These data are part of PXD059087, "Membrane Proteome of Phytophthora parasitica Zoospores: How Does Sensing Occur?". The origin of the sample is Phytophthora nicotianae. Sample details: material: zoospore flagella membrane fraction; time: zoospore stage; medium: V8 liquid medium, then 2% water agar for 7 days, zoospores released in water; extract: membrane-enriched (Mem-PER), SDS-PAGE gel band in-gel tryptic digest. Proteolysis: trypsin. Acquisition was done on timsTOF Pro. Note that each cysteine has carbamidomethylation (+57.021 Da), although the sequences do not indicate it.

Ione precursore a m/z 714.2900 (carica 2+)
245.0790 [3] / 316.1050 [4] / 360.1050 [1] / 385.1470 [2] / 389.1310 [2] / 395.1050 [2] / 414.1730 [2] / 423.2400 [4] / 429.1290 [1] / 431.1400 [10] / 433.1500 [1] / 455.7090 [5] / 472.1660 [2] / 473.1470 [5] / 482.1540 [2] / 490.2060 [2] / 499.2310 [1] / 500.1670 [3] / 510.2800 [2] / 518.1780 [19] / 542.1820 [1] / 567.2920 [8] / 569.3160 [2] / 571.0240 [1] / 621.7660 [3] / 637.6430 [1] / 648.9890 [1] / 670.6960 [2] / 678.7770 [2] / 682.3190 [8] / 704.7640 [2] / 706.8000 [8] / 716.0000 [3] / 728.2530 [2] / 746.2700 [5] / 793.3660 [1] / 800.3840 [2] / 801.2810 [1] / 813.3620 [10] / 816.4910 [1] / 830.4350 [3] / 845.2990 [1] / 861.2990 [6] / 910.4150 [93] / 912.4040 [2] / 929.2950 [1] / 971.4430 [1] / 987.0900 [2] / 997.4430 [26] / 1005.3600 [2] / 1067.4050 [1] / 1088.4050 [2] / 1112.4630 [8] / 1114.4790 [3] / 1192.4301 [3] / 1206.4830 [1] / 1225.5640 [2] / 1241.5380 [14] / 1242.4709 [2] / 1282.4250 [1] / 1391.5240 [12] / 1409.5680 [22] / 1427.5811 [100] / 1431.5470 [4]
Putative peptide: ADEDSPMDGSTFR
ID confidence: 99%
PTMs: none | Chemical formula: C57H86N16O25S | Monoisotopic mass: 1426.5671 Da | Cleavages seen: 10 of 12 | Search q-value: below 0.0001 | Neutral mass: 1426.565 Da | Order not shown by the fragments: T11-R13
Assigned peaks: 1427.5811 -> precursor; 910.4150 -> y8; 997.4430 -> y9; 518.1780 -> b5; 1241.5380 -> y11; 813.3620 -> y7; 431.1400 -> b4; 682.3190 -> y6; 567.2920 -> y5; 1112.4630 -> y10; 861.2990 -> b8; 455.7090 -> y8^2; 746.2700 -> b7; 423.2400 -> y3; 500.1670 -> b5-18; 245.0790 -> int(DE); 510.2800 -> y4; 728.2530 -> b7-18; 1005.3600 -> b10; 1088.4050 -> b11-18; 678.7770 -> y12^2; 499.2310 -> y9^2; 360.1050 -> int(DED)